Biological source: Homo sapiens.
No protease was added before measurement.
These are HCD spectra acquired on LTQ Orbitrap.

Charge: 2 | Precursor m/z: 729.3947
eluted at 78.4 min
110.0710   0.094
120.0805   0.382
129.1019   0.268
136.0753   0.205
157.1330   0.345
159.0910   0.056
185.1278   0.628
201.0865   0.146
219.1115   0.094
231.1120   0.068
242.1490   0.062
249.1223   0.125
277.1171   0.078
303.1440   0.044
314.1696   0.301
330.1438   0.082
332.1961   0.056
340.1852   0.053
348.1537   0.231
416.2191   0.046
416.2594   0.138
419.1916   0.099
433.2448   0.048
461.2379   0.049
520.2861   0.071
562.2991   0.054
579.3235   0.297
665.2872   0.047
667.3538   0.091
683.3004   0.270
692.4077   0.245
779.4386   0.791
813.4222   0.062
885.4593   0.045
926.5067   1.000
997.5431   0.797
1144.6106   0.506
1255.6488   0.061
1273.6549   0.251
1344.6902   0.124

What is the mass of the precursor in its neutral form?
Neutral mass = 2 × (m/z − 1.00728) = 1456.775 Da.

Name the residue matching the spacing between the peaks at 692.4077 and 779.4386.
The residue mass of serine (S) is 87.0320, which matches the gap of 87.0309.

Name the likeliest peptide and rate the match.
{"LAEFAFSLYRQL": "high, 99%"}

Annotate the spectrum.
- imm. F, 120.0805
- imm. Y, 136.0753
- a2, 157.1330
- b2, 185.1278
- int. AE, 201.0865
- int. FA, 219.1115
- y2-H2O, 242.1490
- int. EF-CO, 249.1223
- int. EF, 277.1171
- b3, 314.1696
- int. AEF-H2O, 330.1438
- int. AEF, 348.1537
- y3, 416.2594
- int. AEFA, 419.1916
- a4, 433.2448
- b4, 461.2379
- int. SLYR, 520.2861
- y4-NH3, 562.2991
- y4, 579.3235
- y5, 692.4077
- y6, 779.4386
- y7, 926.5067
- y8, 997.5431
- y9, 1144.6106
- y10-H2O, 1255.6488
- y10, 1273.6549
- y11, 1344.6902

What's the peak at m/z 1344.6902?
The signal at m/z 1344.6902 corresponds to y11, namely the last 11 residues (AEFAFSLYRQL), charge 1+.

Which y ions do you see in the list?
y3, y4, y5, y6, y7, y8, y9, y10 and y11.

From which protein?
Alpha-1-antitrypsin (SERPINA1, P01009), residues 54 to 65.